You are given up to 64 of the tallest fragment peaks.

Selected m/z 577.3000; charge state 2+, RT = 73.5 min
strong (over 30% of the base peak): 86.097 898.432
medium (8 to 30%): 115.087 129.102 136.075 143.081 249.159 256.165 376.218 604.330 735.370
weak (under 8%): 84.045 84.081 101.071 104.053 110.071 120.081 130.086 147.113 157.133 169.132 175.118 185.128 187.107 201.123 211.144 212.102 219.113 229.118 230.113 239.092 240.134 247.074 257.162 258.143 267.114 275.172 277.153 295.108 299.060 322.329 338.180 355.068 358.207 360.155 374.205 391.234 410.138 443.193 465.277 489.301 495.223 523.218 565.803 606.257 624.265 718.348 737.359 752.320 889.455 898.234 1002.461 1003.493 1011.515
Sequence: AAIYMDITQK
Match probability: 0.99
Mods: none; Elemental formula: C51H84N12O16S; Monoisotopic mass: 1152.5849 Da; Share of listed intensity explained: 87%; Stretches of unproven order: none
Assignments: y1 147.113; y2 275.172; y3 376.218; y4 489.301; y5 604.330; y6 735.370; y7 898.432; y8 1011.515; b2 143.081; b3 256.165; y1-H2O 129.102; y1-NH3 130.086; y2-H2O 257.162; y2-NH3 258.143; y3-H2O 358.207; y6-NH3 718.348; a2 115.087; int. AI-CO 157.133; int. AI 185.128; int. DI-CO 201.123; int. TQ-H2O 212.102; int. DI 229.118; int. TQ 230.113; int. MD 247.074; int. IY-CO 249.159; int. YM-CO 267.114; int. IY 277.153; int. YM 295.108; int. YMD 410.138; int. IYMD 523.218; imm(Q-NH3) 84.045; imm(K-NH3) 84.081; imm(L/I) 86.097; imm(Q) 101.071; imm(M) 104.053; imm(Y) 136.075

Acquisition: Source species: Bacillus atrophaeus ATCC 9372. Recorded for this sample: strain: ATCC 9372; material: spores; extract: SDS-PAGE single band, trypsin digest. The enzyme used for digestion was trypsin. Analysis was carried out on Q Exactive HF.